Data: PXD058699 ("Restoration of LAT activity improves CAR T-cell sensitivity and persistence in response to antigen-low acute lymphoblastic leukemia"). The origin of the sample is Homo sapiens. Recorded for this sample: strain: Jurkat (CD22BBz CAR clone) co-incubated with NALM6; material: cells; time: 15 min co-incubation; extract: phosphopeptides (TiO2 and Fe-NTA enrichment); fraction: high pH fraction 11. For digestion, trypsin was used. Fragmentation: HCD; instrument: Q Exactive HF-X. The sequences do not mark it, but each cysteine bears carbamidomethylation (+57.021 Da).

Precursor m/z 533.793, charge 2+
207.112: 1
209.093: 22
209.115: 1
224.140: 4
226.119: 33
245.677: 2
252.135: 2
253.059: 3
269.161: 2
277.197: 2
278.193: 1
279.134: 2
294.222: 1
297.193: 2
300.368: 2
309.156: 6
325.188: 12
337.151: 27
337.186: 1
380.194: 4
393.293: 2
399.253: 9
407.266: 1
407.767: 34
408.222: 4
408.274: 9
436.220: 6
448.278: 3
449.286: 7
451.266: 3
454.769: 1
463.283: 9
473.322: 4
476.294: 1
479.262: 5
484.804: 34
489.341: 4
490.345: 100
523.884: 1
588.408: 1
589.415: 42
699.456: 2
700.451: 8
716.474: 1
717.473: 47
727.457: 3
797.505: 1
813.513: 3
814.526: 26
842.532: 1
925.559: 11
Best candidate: AT[Phospho]PQVPVLR[Label:13C(6)] - very high, 99%
Modifications: phosphorylation on T2 and a heavy SILAC label on R9; Chemical formula: C38[13C]6H78N13O15P; Calculated mass: 1065.5679 Da; Bonds covered: 6 of 8; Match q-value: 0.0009; From protein: Gamma-tubulin complex component 2 (TUBGCP2, Q9BSJ2); Residues: 880-888; Species: Homo sapiens; Residues the ladder does not order: A1-T2, L8-R9
Identified fragments: [(226.12, "internal-PQ"), (245.68, "y4++"), (252.14, "b3-H3PO4"), (253.06, "b2"), (277.20, "y2-NH3"), (294.22, "y2"), (325.19, "internal-PQV"), (380.19, "b4-H3PO4"), (393.29, "y3"), (399.25, "y7-NH3++"), (407.77, "y7++"), (449.29, "y8-H3PO4++"), (473.32, "y4-NH3"), (479.26, "b5-H3PO4"), (484.80, "prec-H3PO4++"), (490.35, "y4"), (589.42, "y5"), (700.45, "y6-NH3"), (717.47, "y6"), (797.51, "y7-NH3"), (814.53, "y7")]